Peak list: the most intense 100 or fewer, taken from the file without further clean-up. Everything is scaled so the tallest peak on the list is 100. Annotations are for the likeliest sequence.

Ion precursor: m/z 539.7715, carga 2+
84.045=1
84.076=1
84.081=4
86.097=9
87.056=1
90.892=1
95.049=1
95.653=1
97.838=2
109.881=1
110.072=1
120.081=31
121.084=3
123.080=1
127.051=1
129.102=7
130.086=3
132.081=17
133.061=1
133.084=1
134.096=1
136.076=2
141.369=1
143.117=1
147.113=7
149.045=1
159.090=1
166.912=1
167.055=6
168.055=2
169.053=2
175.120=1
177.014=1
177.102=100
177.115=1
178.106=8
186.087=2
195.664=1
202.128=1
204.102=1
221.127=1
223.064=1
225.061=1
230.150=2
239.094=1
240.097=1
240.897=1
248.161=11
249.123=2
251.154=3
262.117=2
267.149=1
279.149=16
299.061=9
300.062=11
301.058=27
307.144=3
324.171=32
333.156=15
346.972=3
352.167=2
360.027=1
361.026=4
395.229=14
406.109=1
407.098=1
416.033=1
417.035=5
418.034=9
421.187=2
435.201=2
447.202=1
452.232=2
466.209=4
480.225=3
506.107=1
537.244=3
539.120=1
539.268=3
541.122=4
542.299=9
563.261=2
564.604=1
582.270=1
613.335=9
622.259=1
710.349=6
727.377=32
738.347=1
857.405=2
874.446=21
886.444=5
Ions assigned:
84.081,immonium K-NH3
87.056,immonium N
120.081,immonium F
121.084,immonium F 13C
129.102,y1-H2O
130.086,y1-NH3
147.113,y1
177.102,a1
178.106,a1 13C
186.087,int(NA)
221.127,int(FT-CO)
230.150,y2-H2O
248.161,y2
249.123,int(FT)
262.117,int(FN)
324.171,a2
333.156,int(FNA)
352.167,b2
395.229,y3
466.209,b3
480.225,int(FNAF)
537.244,b4
542.299,y4
613.335,y5
710.349,y6-NH3
727.377,y6
874.446,y7
Peptide call: (+57.02)-FFNAFFTK (85%)
Modifications: carbamidomethylation on the N-terminus
Formula: C55H71N11O12
Precursor mass error: +0.1 ppm
Explained intensity: 64%
Bond coverage: 7 of 7
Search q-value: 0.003
Neutral mass: 1077.528 Da
Residues the ladder does not order: none

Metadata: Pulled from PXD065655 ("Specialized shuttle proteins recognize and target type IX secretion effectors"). Sampled organism(s): Flavobacterium johnsoniae. Recorded for this sample: strain: CJ1827 (streptomycin-resistant derivative of ATCC 17061); material: cell lysate; medium: Casitone Yeast Extract (CYE); extract: anti-GFP co-immunoprecipitation after DSSO cross-linking. Proteolysis was carried out with trypsin. Run on Q Exactive Plus. Peaks come from MaxQuant's processed lists, in which most multiply charged fragments are given as 1+.